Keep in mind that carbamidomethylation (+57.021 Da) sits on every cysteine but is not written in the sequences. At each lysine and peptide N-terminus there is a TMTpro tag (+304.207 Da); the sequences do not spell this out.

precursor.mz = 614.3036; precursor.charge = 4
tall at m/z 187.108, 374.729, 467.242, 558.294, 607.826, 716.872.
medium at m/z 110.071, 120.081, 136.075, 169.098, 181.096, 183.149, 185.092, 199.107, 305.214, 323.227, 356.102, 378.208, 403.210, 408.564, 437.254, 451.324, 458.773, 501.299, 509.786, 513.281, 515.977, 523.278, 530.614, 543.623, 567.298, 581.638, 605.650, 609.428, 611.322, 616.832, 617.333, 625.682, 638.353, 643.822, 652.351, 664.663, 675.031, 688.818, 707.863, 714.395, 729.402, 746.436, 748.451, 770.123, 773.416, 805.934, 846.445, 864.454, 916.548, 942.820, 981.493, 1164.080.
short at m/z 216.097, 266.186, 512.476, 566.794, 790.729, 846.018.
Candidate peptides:
* AYHEQLSVAEITNACFEPA | 90%
Mods: only the fixed ones
Chemical formula: C102[13C]7H165N25[15N]2O35S
Calculated monoisotopic mass: 2453.1858 Da
Error: -0.2 ppm
Share of listed intensity explained: 43%
Cleavages seen: 8 of 18
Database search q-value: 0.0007
Peak annotations:
110.071	immonium H
120.081	immonium F
136.075	immonium Y
169.098	y2-H2O
187.108	y2
305.214	whole tag
403.210	b4²⁺
467.242	b5²⁺
558.294	b7-H2O²⁺
567.298	b7²⁺
607.826	b8-H2O²⁺
616.832	b8²⁺
617.333	b8²⁺+i
652.351	b9²⁺
707.863	b10-H2O²⁺
716.872	b10²⁺
773.416	b11²⁺

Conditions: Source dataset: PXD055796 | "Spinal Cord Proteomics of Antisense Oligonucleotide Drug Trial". The sample derives from Homo sapiens. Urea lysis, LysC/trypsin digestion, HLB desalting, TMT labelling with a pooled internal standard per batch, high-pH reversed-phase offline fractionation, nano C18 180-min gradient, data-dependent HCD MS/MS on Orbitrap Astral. The proteins were cleaved with trypsin. Fragmentation was carried out by HCD, with Orbitrap Astral as the instrument.